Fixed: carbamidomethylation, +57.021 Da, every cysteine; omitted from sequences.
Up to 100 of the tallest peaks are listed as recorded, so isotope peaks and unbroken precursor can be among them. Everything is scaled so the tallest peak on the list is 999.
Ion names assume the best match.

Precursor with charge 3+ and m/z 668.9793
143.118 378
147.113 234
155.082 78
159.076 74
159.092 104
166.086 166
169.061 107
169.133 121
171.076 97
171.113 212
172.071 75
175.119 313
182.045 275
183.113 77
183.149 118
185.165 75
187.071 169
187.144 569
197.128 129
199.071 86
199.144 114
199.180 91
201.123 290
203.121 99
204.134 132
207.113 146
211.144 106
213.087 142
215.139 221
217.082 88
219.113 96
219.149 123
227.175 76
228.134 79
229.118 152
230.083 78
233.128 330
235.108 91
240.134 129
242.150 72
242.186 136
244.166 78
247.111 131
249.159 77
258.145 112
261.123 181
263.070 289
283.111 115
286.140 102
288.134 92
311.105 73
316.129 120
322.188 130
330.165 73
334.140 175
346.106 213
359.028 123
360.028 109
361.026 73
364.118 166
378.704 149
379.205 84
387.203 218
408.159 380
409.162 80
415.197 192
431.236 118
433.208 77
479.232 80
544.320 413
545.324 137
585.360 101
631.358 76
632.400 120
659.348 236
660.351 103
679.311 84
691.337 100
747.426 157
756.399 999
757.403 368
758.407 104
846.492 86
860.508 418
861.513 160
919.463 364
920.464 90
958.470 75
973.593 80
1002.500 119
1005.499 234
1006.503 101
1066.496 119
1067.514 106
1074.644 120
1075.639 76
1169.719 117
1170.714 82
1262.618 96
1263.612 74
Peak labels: 175.119 = y1, 431.236 = y4, 544.320 = y5, 659.348 = y6, 756.399 = y7, 378.704 = y7 2+, 919.463 = y8, 1066.496 = y9, 187.071 = b2, 334.140 = b3, 433.208 = b4, 679.311 = b6, 1002.500 = y9-CH4SO, 1262.618 = y11-CH4SO, 169.061 = b2-H2O, 316.129 = b3-H2O, 415.197 = b4-H2O, 159.076 = a2, 408.159 = M(ox)PY internal, 379.205 = y7 2+ isotope, 409.162 = M(ox)PY internal isotope, 545.324 = y5 isotope, 660.351 = y6 isotope, 757.403 = y7 isotope, 758.407 = y7 2nd isotope, 920.464 = y8 isotope, 1263.612 = y11-CH4SO isotope
Proposed peptides:
1) EGFVVM(ox)PYM(ox)YPDLNAAR 0.99
PTMs: oxidation on M6 and oxidation on M9
Chemical formula: C90H133N21O27S2
Calculated mass: 2003.9121 Da
Error: +2.0 ppm
Share of listed intensity explained: 34%
Observed mass: 2003.916 Da
Order not fixed by the main ion series: E1-G2, V5-M6, P7-Y8, N14-A16

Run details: Sample source (organism): Roseburia intestinalis L1-82. Recorded for this sample: strain: L1-82; genome: PRJNA30005; medium: YCFA with 0.5% glucose; time: mid-exponential phase. The sample was digested using trypsin. Fragment spectra were generated by HCD and measured on Q Exactive.